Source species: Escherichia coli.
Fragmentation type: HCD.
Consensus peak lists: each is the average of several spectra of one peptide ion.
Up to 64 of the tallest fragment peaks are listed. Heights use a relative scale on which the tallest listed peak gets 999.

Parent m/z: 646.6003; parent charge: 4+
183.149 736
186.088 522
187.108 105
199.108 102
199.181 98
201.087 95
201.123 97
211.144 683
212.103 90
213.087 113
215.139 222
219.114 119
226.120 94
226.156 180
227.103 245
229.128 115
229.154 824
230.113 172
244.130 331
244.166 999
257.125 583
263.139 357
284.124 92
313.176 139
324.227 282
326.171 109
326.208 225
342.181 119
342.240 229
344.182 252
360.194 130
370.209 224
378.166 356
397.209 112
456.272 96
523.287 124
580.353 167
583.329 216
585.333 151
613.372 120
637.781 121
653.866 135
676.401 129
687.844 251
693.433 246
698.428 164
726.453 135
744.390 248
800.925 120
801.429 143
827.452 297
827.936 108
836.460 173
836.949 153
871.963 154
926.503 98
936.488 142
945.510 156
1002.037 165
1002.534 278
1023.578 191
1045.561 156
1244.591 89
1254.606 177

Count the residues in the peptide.
24 residues long.

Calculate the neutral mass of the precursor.
2582.372 Da, from (m/z − 1.00728) × 4.

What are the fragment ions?
y2 +PK 244.166
y5 +QNV 585.333
y6 +I 698.428
y7 +E 827.452
y8 +V 926.503
y9 +P 1023.578
y12++ +AEE(na) 687.844
y13++ +L 744.390
y14++ +L 800.925
y15++ +A 836.460
y16++ +A 871.963
y17++ +F 945.510
y18++ +L 1002.037
b2 +NA 186.088
b3 +A 257.125
b4 +L 370.209
y2-H2O 226.156
y3-NH3 326.208
y15-NH3++ 827.936
y17-H2O++ 936.488
a3 229.128
int(PVE) 326.171
int(QNV) 342.181
y14++ 13C 801.429
y15++ 13C 836.949
y18++ 13C 1002.534

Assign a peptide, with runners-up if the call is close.
NAALPNLFAALLAEEPVEIQNVPK with a sodium ion in place of a proton (+21.982 Da) (unlocalised) - 99%

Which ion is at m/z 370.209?
m/z: 370.209 | Ion: b4 | Description: the first 4 residues (NAAL), charge 1+

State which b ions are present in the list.
b2, b3 and b4.

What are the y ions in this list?
y2, y5, y6, y7, y8, y9, y12, y13, y14, y15, y16, y17 and y18.